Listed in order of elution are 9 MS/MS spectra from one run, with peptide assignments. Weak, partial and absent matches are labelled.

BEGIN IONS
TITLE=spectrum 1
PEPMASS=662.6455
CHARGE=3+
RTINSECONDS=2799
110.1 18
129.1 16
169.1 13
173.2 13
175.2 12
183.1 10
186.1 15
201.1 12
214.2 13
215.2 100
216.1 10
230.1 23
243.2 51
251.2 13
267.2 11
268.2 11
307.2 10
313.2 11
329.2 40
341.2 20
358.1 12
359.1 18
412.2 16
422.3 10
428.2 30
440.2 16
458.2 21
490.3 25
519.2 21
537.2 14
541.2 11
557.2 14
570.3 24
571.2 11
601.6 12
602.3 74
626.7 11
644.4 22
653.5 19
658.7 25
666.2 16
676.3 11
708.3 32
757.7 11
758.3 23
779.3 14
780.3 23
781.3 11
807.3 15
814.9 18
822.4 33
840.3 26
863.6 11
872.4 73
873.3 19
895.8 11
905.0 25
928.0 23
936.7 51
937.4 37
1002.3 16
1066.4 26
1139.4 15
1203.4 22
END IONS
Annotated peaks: 110.1 [Imm-H]; 175.2 [y1]; 215.2 [a2]; 243.2 [b2]; 358.1 [b3]; 519.2 [y4-H2O]; 537.2 [y4]; 602.3 [y10 2+]; 658.7 [y11 2+]; 666.2 [y5]; 708.3 [y12 2+]; 758.3 [y13 2+]; 814.9 [y14 2+]; 822.4 [y7]; 872.4 [y15 2+]; 928.0 [y16-H2O 2+]; 936.7 [y16 2+]; 937.4 [y8]; 1066.4 [y9]; 1203.4 [y10]
Peptide call: IEDNVVIHEN[Deamidated]GVENM[Oxidation]TR
Probability correct: 98%
Modifications: deamidation on N10 and oxidation on M15
Chemical formula: C81H132N24O32S

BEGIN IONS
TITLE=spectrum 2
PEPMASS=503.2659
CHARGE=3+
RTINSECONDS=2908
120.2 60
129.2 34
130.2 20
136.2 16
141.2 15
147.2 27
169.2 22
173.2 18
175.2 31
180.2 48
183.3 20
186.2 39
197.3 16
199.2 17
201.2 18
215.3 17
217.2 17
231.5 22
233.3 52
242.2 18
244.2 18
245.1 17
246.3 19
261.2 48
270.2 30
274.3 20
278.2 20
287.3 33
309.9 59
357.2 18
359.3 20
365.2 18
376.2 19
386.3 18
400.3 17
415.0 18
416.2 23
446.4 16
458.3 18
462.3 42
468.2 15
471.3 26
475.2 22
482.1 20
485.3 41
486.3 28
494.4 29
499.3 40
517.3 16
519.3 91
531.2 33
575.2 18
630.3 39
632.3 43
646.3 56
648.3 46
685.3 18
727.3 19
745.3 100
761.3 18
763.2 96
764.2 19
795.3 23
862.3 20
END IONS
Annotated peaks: 120.2 [Imm-F]; 147.2 [y1]; 183.3 [y3 2+]; 201.2 [b2]; 278.2 [y2]; 365.2 [y3]; 386.3 [b3]; 462.3 [y4]; 499.3 [b4]; 519.3 [y5]; 646.3 [b5]; 648.3 [y6]; 763.2 [y7]; 764.2 [y7 13C]; 862.3 [y8]
Peptide call: VTK[Carbamidomethyl]IFVDEGPSMK
Probability correct: 90%
Modifications: carbamidomethylation on K3
Chemical formula: C67H110N16O21S

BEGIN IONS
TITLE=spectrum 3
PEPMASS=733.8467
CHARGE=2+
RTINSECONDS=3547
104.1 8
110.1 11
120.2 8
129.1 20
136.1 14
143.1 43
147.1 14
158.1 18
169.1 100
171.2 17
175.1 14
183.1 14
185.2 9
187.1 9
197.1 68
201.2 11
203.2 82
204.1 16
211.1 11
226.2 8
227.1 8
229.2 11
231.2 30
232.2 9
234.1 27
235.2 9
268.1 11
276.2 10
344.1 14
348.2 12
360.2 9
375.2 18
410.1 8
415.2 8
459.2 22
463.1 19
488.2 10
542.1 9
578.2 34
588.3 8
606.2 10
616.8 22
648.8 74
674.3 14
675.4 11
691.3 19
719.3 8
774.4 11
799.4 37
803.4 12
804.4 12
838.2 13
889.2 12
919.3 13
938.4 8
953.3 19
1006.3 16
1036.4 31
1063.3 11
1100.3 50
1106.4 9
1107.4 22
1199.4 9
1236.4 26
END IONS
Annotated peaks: 120.2 [Imm-F]; 129.1 [y1-H2O]; 143.1 [a2]; 147.1 [y1]; 171.2 [b2]; 234.1 [y2]; 268.1 [b3]; 348.2 [y3]; 463.1 [y4]; 578.2 [y5]; 648.8 [y11 2+]; 691.3 [y6]; 838.2 [y7]; 953.3 [y8]; 1100.3 [y9]; 1199.4 [y10]
Peptide call: AVPVFDM[Oxidation]LN[Deamidated]DNSK
Probability correct: 98%
Modifications: oxidation on M7 and deamidation on N9
Chemical formula: C63H99N15O23S

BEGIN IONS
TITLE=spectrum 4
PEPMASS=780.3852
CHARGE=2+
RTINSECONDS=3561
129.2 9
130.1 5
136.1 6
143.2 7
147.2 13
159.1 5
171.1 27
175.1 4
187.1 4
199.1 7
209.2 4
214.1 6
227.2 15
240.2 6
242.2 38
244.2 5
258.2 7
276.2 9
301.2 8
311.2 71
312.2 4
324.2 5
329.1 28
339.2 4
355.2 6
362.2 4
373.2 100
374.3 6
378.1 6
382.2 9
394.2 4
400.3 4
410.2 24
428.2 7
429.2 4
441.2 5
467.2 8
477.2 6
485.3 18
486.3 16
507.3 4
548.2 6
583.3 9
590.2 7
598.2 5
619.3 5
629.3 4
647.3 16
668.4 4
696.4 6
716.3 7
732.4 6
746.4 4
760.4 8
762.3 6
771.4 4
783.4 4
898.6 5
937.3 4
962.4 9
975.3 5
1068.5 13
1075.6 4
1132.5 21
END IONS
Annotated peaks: 129.2 [y1-H2O]; 143.2 [a2]; 147.2 [y1]; 171.1 [b2]; 214.1 [a3]; 242.2 [b3]; 258.2 [y2-H2O]; 276.2 [y2]; 301.2 [a4]; 311.2 [b4-H2O]; 329.1 [b4]; 355.2 [y3-H2O]; 373.2 [y3]; 374.3 [y3 13C]; 400.3 [a5]; 410.2 [b5-H2O]; 428.2 [b5]; 467.2 [b6-H2O]; 485.3 [b6]; 486.3 [y4]; 598.2 [b7]; 732.4 [y6]; 771.4 [p-H2O 2+]; 962.4 [y8]; 975.3 [b10]; 1075.6 [y9]; 1132.5 [y10]
Peptide call: [Delta:H(2)C(2)]-SGASVGIDDM[Oxidation]VIPEK
Probability correct: 90%
Modifications: an acetaldehyde adduct on the N-terminus and oxidation on M10

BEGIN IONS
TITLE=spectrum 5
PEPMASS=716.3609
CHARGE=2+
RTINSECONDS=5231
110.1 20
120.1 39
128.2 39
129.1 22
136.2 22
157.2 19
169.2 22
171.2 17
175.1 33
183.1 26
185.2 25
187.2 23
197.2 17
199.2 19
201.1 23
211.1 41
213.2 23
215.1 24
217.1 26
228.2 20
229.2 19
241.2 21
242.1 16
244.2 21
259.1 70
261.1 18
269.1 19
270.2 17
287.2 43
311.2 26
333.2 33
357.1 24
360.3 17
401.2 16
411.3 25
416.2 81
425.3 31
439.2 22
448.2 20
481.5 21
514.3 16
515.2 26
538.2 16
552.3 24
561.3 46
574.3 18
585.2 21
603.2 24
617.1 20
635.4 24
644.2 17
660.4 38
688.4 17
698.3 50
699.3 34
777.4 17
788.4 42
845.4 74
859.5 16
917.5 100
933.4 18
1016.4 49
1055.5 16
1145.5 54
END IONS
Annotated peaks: 128.2 [a1]; 157.2 [y1-H2O]; 175.1 [y1]; 228.2 [y2-H2O]; 259.1 [a2]; 269.1 [b2-H2O]; 287.2 [b2]; 333.2 [y3]; 416.2 [b3]; 448.2 [y4]; 515.2 [b4]; 561.3 [y5]; 644.2 [b5]; 660.4 [y6]; 788.4 [y7]; 917.5 [y8]; 1016.4 [y9]; 1145.5 [y10]
Peptide call: [Acetyl]-LMEVEQVLDSAR
Probability correct: 70%

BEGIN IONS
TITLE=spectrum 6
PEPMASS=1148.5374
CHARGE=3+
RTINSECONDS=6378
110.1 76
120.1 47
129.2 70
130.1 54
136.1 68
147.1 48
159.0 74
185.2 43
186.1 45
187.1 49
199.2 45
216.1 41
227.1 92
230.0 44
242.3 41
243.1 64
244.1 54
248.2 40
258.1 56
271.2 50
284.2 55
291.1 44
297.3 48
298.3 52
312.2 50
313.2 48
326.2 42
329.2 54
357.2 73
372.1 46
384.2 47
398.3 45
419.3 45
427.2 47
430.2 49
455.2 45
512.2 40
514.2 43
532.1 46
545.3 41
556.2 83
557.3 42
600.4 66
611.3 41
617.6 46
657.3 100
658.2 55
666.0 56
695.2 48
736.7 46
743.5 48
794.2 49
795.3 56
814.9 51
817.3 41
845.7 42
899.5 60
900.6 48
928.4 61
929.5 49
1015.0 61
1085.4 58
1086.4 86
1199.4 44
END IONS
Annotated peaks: 110.1 [Imm-H]; 136.1 [Imm-Y]; 147.1 [y1]; 159.0 [Imm-W]; 227.1 [b4 2+]; 291.1 [y3]; 419.3 [y4]; 556.2 [y5]; 600.4 [b11 2+]; 657.3 [y6]; 658.2 [y6 13C]; 695.2 [b7]; 794.2 [b8]; 814.9 [b16 2+]; 899.5 [y8]; 1015.0 [b19 2+]; 1085.4 [y10]; 1086.4 [b10 or y20 2+]; 1199.4 [b11]
Peptide call: EEGHAGNVYELAGDN[Deamidated]AWTLSQLADELTHQSGK with an M+2 precursor
Probability correct: 45%
Next best: EEGHAGNVYELAGDNAWTLSQLADELTHQSGK with an M+3 precursor, 25%; EEGHAGNVYELAGDNAWTLSQ[Deamidated]LADELTHQSGK with an M+2 precursor, 15%
The 1 Da shift has two readings: isotope or deamidation.

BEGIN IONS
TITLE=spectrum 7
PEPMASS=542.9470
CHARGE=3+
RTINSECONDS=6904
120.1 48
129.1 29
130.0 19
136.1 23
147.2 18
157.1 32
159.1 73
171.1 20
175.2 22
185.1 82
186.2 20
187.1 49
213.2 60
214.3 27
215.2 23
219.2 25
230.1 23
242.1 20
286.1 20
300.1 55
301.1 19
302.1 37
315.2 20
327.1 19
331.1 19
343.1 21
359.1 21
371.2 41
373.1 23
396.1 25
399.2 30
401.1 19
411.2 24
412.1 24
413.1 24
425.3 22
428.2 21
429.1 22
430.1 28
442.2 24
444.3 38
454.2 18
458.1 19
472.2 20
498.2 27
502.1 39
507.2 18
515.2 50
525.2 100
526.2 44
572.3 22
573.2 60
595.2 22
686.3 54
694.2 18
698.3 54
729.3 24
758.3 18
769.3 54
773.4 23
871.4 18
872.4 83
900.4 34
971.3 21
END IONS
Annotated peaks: 120.1 [Imm-F]; 136.1 [Imm-Y]; 159.1 [Imm-W]; 187.1 [b2]; 302.1 [b3]; 373.1 [b7 2+ or a4]; 401.1 [b4]; 430.1 [b8 2+ or a5]; 442.2 [y8 2+]; 458.1 [b5]; 698.3 [y6]; 769.3 [y7]
Peptide call: SVDVGTWIAGVGYRF
Probability correct: 80%

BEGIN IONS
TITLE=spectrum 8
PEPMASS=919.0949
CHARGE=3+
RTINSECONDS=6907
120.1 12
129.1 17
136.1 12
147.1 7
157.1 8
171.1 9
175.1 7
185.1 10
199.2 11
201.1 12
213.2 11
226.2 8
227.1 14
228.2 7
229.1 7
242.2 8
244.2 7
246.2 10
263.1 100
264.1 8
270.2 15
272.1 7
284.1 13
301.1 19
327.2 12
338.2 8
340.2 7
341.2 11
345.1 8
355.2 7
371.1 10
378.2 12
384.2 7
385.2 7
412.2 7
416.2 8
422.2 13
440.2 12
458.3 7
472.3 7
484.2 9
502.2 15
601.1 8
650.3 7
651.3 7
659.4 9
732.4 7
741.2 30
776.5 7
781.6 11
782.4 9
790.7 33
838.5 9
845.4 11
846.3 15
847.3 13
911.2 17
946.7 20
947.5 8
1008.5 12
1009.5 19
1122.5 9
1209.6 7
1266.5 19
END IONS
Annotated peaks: 120.1 [Imm-F]; 136.1 [Imm-Y]; 263.1 [y2]; 301.1 [b2]; 378.2 [y3]; 384.2 [b3-H2O]; 732.4 [b13-H2O 2+]; 741.2 [b13 2+]; 790.7 [b14 2+]; 838.5 [b15-H2O 2+]; 845.4 [y8-H2O]; 911.2 [b16 2+]
Peptide call: YHTDDN[Deamidated]NHQGALNVIQAVLDGTDPF
Probability correct: 25%
Next best: YHTDDNNHQGALN[Deamidated]VIQAVLDGTDPF, 20%; YHTDDNN[Deamidated]HQGALNVIQAVLDGTDPF, 20%; YHTDDNNHQ[Deamidated]GALNVIQAVLDGTDPF, 10%
The fragments leave the site open.

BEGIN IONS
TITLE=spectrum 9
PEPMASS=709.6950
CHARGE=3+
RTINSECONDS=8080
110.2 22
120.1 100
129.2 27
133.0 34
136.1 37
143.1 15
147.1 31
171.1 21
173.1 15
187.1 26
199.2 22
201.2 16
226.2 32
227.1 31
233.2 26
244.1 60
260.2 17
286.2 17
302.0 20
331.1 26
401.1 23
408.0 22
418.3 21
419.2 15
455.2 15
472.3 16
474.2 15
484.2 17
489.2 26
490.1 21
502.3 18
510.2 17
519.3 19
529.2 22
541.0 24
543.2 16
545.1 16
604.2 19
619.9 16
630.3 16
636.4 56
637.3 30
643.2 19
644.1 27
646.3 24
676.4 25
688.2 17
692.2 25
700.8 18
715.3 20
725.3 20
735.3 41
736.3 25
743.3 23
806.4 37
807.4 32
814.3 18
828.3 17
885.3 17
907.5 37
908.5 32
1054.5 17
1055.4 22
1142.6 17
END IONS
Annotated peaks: 120.1 [Imm-F]; 147.1 [y1]; 244.1 [b2]; 260.2 [y2]; 331.1 [y3]; 401.1 [y4-NH3]; 418.3 [y4]; 484.2 [b10-H2O 2+]; 489.2 [y5]; 636.4 [y6]; 637.3 [y6 13C]; 643.2 [b6]; 725.3 [b7-NH3]; 735.3 [y7]; 736.3 [y7 13C]; 806.4 [y8]; 907.5 [y9]; 1054.5 [y10]
Peptide call: DQNGEVVAATSFTAVFASALK with an M+1 precursor
Probability correct: 90%
Modifications: none
Chemical formula: C94H148N24O32

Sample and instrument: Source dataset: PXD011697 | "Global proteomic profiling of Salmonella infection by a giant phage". Sampled organism(s): Salmonella phage SPN3US. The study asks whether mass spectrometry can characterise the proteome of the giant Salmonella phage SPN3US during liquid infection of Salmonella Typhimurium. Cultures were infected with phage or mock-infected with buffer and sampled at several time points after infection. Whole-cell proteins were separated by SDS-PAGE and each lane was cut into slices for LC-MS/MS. Experimental condition: material: cells; medium: M9CA medium with glucose. Enzymatic digestion was performed using trypsin. The instrument used was Orbitrap Fusion Lumos. The fragment scans are low resolution (about ±0.5 m/z).